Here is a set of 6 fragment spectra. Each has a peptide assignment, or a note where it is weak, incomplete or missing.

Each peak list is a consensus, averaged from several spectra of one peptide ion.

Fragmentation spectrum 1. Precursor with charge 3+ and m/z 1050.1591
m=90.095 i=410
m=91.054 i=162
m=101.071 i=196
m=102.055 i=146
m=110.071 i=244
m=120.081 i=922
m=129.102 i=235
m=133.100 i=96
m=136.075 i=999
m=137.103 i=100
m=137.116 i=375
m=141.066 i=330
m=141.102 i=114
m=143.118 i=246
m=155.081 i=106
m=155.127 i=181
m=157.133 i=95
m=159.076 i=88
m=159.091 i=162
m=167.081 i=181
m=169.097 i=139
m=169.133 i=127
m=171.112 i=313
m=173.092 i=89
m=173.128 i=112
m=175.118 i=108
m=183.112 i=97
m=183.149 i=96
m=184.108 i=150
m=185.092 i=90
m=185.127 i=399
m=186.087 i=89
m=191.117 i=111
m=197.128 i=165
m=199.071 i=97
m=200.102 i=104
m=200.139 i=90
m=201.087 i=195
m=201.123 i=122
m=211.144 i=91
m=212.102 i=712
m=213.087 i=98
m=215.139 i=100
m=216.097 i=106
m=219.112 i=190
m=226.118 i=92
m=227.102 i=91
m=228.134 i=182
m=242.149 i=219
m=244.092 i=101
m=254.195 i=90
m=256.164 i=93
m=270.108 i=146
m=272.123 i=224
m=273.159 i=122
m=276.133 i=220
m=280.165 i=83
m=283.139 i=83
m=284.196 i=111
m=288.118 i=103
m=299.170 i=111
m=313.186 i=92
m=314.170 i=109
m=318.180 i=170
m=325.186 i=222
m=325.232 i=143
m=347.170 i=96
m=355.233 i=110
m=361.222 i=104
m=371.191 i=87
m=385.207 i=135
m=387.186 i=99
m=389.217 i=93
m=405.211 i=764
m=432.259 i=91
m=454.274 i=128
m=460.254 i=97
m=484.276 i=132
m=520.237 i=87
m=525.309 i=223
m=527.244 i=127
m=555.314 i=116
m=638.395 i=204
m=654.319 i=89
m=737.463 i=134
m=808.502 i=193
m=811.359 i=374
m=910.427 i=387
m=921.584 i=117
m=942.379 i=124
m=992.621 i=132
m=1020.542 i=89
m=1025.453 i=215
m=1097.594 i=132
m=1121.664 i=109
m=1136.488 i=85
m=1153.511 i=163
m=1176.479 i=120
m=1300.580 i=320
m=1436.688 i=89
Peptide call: (succ)-M(ox)NTAVGDEGGYAPNLGSNAEALAVIAEAVK(succ)
Reliability: about even, 60%
Peak assignments: 136.075 (imm. Y) | 102.055 (imm. E)

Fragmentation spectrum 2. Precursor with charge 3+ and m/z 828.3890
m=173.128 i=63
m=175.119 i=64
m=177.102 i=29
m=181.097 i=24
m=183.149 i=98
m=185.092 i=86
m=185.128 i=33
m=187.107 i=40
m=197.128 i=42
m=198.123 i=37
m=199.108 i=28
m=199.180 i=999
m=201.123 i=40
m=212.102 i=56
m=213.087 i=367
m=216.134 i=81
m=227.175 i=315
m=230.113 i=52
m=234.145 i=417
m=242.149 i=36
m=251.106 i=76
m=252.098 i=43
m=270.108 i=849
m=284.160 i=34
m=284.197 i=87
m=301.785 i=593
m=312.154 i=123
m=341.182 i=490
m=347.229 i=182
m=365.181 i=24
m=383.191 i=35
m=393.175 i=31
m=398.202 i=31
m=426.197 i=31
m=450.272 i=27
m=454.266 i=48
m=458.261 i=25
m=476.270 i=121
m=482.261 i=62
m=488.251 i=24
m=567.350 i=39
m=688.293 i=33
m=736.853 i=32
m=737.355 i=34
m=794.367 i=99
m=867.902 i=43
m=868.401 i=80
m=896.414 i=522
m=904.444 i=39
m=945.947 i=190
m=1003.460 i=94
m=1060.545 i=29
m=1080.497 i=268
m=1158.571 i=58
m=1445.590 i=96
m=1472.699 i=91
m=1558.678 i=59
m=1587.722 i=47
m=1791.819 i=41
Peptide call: LLGPDVGFDS(ph)INDRPMAEELSK
Reliability: highly likely, 90%
Matched intensity: 43%
Bond coverage: 7 of 21
Protein: Uronate isomerase (uxaC, P0A8G3)
Residues: 311-332
Protein's organism: Escherichia coli
Peak assignments: 199.180 (a2) | 270.108 (internal-GPD) | 234.145 (y2) | 227.175 (b2) | 347.229 (y3) | 312.154 (internal-PDV) | 476.270 (y4) | 284.197 (b3) | 216.134 (y2-H2O) | 904.444 (y8) | 383.191 (internal-LGPD) | 1060.545 (y9) | 458.261 (y4-H2O)

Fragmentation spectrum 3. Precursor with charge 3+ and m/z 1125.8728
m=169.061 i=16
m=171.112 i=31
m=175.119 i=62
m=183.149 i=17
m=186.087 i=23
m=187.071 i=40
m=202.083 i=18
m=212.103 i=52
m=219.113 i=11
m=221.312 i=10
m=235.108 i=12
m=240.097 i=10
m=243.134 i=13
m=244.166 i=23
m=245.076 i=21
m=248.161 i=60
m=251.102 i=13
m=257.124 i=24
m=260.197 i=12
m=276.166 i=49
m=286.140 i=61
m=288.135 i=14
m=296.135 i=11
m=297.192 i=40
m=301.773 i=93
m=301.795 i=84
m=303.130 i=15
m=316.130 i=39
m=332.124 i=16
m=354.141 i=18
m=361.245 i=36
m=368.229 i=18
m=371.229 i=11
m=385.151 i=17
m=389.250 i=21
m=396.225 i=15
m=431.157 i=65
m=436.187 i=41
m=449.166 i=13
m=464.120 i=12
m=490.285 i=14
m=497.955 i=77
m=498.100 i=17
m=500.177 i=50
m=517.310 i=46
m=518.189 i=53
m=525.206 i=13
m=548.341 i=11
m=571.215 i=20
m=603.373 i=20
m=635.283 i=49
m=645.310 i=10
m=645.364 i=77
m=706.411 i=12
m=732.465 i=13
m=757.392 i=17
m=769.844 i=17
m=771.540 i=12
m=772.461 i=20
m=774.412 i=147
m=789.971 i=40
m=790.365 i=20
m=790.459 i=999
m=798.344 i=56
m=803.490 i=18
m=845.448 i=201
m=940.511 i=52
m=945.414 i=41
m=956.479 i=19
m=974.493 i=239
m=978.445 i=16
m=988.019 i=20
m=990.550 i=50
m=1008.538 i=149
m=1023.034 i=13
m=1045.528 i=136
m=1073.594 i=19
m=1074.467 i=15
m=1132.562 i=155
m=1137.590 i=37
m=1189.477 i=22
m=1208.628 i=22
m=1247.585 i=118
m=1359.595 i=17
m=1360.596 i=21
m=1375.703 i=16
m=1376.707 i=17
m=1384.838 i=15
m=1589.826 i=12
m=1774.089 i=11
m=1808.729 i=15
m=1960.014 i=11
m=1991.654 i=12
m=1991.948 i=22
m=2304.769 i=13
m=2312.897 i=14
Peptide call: VM(ox)GQS(ph)WLNSITVRVKEGFDSAEAEQQLTR
Reliability: about even, 40%
Other candidates: VMGQSW(ox)LNSIT(ph)VRVKEGFDSAEAEQQLTR (less likely, 20%); VM(ox)GQSWLNSIT(ph)VRVKEGFDSAEAEQQLTR (less likely, 15%); VM(ox)GQSWLNS(ph)ITVRVKEGFDSAEAEQQLTR (less likely, 10%)
The peaks do not settle the modification site.
Protein: Macrolide export ATP-binding/permease protein MacB (macB, P75831)
Residues: 463-491
Protein's organism: Escherichia coli
Peak assignments (top candidate): 974.493 (y8) | 845.448 (y7) | 1132.562 (y10) | 774.412 (y6) | 1045.528 (y9) | 1247.585 (y11) | 645.364 (y5) | 175.119 (y1) | 276.166 (y2) | 517.310 (y4) | 389.250 (y3) | 956.479 (y8-H2O) | 757.392 (y6-NH3) | 449.166 (internal-EGFD) | 1023.034 (y18-H2O^2) | 219.113 (a2)

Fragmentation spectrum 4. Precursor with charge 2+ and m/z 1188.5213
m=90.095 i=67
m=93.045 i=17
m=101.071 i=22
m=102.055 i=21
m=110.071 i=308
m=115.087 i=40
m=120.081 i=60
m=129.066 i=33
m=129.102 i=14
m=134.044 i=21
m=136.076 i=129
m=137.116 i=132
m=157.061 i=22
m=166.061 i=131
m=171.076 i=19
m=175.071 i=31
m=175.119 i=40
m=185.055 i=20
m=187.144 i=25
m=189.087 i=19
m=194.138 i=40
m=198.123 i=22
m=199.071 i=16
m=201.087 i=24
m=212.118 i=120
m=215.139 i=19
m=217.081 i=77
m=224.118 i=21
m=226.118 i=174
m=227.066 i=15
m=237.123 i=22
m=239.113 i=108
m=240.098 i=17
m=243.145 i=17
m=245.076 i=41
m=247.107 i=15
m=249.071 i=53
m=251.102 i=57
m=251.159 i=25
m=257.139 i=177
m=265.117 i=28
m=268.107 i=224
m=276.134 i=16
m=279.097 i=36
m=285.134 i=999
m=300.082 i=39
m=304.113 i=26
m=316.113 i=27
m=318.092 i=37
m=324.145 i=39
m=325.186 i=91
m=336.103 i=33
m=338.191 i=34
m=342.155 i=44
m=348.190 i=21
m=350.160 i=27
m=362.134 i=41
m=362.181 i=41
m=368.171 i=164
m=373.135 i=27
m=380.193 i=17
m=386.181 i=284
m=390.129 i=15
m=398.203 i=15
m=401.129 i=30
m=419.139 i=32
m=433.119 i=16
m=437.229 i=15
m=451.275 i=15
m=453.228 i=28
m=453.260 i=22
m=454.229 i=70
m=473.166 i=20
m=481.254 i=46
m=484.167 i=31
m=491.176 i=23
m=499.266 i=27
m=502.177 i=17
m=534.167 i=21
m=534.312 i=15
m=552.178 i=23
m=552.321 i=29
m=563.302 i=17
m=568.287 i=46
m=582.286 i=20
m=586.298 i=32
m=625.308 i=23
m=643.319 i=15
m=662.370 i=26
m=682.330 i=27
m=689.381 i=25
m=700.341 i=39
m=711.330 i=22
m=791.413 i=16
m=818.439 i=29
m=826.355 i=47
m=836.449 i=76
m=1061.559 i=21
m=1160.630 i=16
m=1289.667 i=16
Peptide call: FHTLSGGK(+8)PQVEGAEDYTDSDD
Reliability: almost certain, 99%
Matched intensity: 70%
Bond coverage: 14 of 21
Protein: Macrodomain Ori protein (maoP, P0ADN2)
Residues: 91-112
Protein's organism: Escherichia coli
Peak assignments: 285.134 (b2) | 110.071 (imm. H) | 386.181 (b3) | 257.139 (a2) | 226.118 (internal-PQ) | 368.171 (b3-H2O) | 136.076 (imm. Y) | 239.113 (internal-HT) | 325.186 (internal-PQV) | 217.081 (internal-TD) | 836.449 (b8) | 454.229 (internal-PQVE) | 120.081 (imm. F) | 251.102 (internal-DY-CO) | 249.071 (y2) | 568.287 (b5-H2O) | 481.254 (b4-H2O) | 245.076 (internal-ED) | 194.138 (internal-GK(+8)) | 700.341 (b7) | 318.092 (y3-H2O) | 279.097 (internal-DY) | 338.191 (internal-SGGK(+8)) | 336.103 (y3) | 129.066 (internal-GA) | 586.298 (b5) | 419.139 (internal-TDSD) | 818.439 (b8-H2O) | 265.117 (internal-YT) | 316.113 (internal-AED) | 499.266 (b4) | 373.135 (internal-GAED) | 682.330 (b7-H2O) | 304.113 (internal-TDS) | 251.159 (internal-GGK(+8)) | 187.144 (internal-TL-CO) | 201.087 (internal-AE) | 625.308 (b6-H2O) | 552.178 (y5) | 237.123 (internal-YT-CO) | 198.123 (internal-PQ-CO) | 101.071 (imm. Q) | 534.167 (y5-H2O) | 102.055 (imm. E) | 134.044 (y1) | 1061.559 (b10) | 582.286 (internal-PQVEGA) | 189.087 (internal-TD-CO) | 215.139 (internal-TL) | 433.119 (y4-H2O) | 1160.630 (b11) | 1289.667 (b12) | 199.071 (internal-TD-H2O) | 247.107 (internal-YT-H2O) | 643.319 (b6) | 227.066 (internal-ED-H2O)

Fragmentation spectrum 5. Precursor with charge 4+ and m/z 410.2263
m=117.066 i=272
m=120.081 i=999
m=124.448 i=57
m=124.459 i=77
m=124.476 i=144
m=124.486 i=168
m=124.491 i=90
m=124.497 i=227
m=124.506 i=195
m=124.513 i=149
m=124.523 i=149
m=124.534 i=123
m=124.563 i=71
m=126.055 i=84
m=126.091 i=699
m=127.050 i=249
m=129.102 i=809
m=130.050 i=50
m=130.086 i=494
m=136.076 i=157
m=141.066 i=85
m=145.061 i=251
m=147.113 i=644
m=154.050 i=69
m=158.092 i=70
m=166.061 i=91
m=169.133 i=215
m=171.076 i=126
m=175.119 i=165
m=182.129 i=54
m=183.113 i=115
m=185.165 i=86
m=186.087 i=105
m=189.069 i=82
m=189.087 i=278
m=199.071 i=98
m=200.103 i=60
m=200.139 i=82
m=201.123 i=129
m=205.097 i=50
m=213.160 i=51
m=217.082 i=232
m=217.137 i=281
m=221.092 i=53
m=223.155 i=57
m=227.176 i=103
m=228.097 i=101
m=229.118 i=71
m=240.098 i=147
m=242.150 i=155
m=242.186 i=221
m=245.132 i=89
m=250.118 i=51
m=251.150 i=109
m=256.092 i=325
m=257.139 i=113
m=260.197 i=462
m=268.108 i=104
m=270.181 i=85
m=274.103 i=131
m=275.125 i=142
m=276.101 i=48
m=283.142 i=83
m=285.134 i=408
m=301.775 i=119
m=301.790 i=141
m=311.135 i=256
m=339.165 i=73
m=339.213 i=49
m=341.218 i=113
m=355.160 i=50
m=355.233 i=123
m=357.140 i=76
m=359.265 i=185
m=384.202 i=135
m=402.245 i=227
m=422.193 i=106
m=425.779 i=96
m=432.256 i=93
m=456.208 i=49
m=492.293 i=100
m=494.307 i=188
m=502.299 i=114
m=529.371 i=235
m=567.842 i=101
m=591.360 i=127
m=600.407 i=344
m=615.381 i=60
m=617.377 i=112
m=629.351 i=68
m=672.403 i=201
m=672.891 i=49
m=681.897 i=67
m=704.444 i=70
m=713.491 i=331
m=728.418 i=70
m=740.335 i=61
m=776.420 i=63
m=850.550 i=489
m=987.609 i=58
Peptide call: MGSEVFHHLAK(ac)VLK
Reliability: almost certain, 99%
Matched intensity: 47%
Bond coverage: 12 of 13
Protein: Enolase (eno, P0A6P9)
Residues: 185-198
Protein's organism: Escherichia coli
Peak assignments: 120.081 (imm. F) | 129.102 (y1-H2O) | 126.091 (imm. K(ac)-NH3) | 147.113 (y1) | 130.086 (y1-NH3) | 850.550 (y7) | 260.197 (y2) | 600.407 (y5) | 713.491 (y6) | 256.092 (internal-GSE-H2O) | 529.371 (y4) | 242.186 (y2-H2O) | 494.307 (y8^2) | 359.265 (y3) | 384.202 (internal-VFH) | 274.103 (internal-GSE) | 355.233 (internal-LAK(ac)) | 341.218 (internal-AK(ac)V) | 617.377 (y10^2) | 422.193 (internal-FHH) | 567.842 (y9^2) | 492.293 (internal-HLAK(ac)) | 425.779 (y7^2) | 189.069 (b2) | 681.897 (y11^2) | 987.609 (y8) | 672.891 (y11-H2O^2) | 276.101 (b3)

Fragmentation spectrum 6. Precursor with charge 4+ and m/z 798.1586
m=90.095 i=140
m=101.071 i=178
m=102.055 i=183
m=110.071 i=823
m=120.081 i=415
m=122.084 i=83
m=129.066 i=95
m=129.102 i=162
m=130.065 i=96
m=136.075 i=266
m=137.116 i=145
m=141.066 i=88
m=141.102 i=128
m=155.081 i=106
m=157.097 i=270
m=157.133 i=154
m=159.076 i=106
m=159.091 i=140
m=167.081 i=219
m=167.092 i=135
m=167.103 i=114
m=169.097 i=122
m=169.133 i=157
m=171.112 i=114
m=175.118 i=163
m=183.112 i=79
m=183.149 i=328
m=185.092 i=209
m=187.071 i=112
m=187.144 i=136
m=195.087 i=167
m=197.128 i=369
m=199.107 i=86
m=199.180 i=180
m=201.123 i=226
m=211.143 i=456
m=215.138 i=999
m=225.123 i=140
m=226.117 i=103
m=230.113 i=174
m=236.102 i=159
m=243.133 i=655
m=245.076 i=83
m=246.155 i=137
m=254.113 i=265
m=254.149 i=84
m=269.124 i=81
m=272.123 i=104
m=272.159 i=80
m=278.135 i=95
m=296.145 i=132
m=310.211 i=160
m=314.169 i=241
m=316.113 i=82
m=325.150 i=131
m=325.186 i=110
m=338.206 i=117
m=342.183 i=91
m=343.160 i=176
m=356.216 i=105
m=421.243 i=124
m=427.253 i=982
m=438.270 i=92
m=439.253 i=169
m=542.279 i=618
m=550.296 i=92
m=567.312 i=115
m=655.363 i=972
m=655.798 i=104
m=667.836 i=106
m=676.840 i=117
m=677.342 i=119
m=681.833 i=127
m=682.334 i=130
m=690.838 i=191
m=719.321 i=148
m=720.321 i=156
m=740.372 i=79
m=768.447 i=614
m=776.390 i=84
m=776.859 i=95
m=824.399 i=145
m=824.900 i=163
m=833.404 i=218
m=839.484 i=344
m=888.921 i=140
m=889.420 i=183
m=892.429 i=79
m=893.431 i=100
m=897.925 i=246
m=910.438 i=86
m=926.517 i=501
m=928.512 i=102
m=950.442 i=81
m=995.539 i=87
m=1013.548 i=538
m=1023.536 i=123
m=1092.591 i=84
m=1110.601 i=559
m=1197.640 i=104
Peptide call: ELLTQMGHLYGHVADELATPSSAILDIER(+10)
Reliability: almost certain, 99%
Matched intensity: 67%
Bond coverage: 17 of 28
Protein: Aspartate-semialdehyde dehydrogenase (asd, P0A9Q9)
Residues: 174-202
Protein's organism: Escherichia coli
Peak assignments: 215.138 (a2) | 427.253 (y3) | 655.363 (y5) | 110.071 (imm. H) | 243.133 (b2) | 542.279 (y4) | 768.447 (y6) | 1110.601 (y10) | 1013.548 (y9) | 926.517 (y8) | 839.484 (y7) | 157.097 (internal-PS-CO) | 136.075 (imm. Y) | 254.113 (internal-PSS-H2O) | 897.925 (b16^2) | 314.169 (y2) | 167.081 (internal-PS-H2O) | 833.404 (b15^2) | 185.092 (internal-PS) | 690.838 (b12^2) | 102.055 (a1) | 889.420 (b16-NH3^2) | 101.071 (imm. Q) | 343.160 (internal-PSSA) | 230.113 (internal-TQ) | 439.253 (b4-H2O) | 195.087 (internal-GH) | 824.900 (b15-H2O^2 13C) | 824.399 (b15-H2O^2) | 888.921 (b16-H2O^2) | 225.123 (b2-H2O) | 167.092 (internal-GH-CO) | 682.334 (b12-H2O^2 13C) | 681.833 (b12-H2O^2) | 1023.536 (b9) | 338.206 (b3-H2O) | 567.312 (b5-H2O) | 171.112 (internal-VA) | 187.071 (internal-AD) | 159.076 (internal-SA) | 356.216 (b3) | 272.123 (internal-PSS) | 141.066 (internal-SA-H2O) | 995.539 (y9-H2O) | 199.107 (internal-TP) | 910.438 (b8) | 254.149 (internal-SAI-H2O) | 1092.591 (y10-H2O) | 245.076 (internal-DE) | 316.113 (internal-ADE) | 272.159 (internal-SAI) | 740.372 (b13^2) | 892.429 (b8-H2O)

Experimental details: The origin of the sample is Escherichia coli. Fragment ions were generated by HCD.